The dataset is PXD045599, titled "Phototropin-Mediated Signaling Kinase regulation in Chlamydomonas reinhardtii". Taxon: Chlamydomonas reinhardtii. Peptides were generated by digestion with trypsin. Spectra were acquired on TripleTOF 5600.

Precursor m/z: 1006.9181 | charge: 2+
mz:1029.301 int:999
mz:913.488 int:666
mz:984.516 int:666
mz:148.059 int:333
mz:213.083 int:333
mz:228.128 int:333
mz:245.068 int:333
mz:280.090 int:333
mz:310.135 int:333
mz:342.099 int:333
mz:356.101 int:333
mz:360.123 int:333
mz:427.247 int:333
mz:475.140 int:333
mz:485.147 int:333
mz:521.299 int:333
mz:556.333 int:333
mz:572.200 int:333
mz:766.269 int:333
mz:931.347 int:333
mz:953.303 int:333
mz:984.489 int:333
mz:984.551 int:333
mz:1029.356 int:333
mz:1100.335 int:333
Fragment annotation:
| m/z | ion |
|---|---|
| 148.06 | y1 |
| 1029.30 | y8 |
| 1100.34 | y9 |
| 984.49 | b9 |
Suggested sequence: NIKAEDLEAPT(ph)EDEDDE - 60%
Observed mass: 2011.822 Da